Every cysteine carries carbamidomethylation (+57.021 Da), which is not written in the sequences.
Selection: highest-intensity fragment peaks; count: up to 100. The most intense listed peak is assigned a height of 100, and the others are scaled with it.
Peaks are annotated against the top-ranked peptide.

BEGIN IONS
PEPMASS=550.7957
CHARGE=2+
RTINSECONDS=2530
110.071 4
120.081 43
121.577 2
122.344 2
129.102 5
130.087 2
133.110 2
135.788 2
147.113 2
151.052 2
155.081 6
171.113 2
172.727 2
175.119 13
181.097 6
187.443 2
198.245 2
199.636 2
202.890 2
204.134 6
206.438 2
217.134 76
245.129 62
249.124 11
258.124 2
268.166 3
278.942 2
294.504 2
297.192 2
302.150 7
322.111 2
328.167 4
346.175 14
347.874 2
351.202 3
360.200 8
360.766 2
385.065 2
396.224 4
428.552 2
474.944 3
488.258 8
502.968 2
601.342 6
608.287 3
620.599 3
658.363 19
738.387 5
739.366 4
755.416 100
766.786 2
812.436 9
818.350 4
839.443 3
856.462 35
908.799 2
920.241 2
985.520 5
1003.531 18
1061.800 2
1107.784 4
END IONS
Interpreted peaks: 175.119 [y1+], 360.200 [y3+], 488.258 [y4+], 601.342 [y5+], 658.363 [y6+], 755.416 [y7+], 856.462 [y8+], 1003.531 [y9+], 245.129 [b2+], 346.175 [b3+], 738.387 [y7-NH3+], 839.443 [y8-NH3+], 985.520 [y9-H2O+], 328.167 [b3-H2O+], 217.134 [a2+], 155.081 [internal PG], 171.113 [internal GL], 249.124 [internal FT], 268.166 [internal PGL], 396.224 [internal PGLQ], 120.081 [imm(F)]
Putative IDs:
1. PFTPGLQGQR (99%)
PTMs: none
Chemical formula: C49H77N15O14
Theoretical neutral mass: 1099.5774 Da
Precursor error: -0.5 ppm
Share of listed intensity explained: 79%
Source protein: Synaptopodin 2-like protein (SYNPO2L, Q9H987)
Residues: 470-479
Organism: Homo sapiens
Stretches of unproven order: G8-Q9

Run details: This sample is of Homo sapiens origin. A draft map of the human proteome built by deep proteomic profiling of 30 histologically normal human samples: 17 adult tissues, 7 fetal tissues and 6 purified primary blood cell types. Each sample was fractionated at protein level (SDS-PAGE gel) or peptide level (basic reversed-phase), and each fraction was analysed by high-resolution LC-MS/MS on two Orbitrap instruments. Recorded for this sample: clinical group: histologically normal; time: adult; material: heart; extract: basic reversed-phase peptide fractionation; method: basic reversed-phase fractionation, LTQ Orbitrap Elite; fraction: 22. The peptides result from digestion with trypsin. Which fragmentation method? HCD.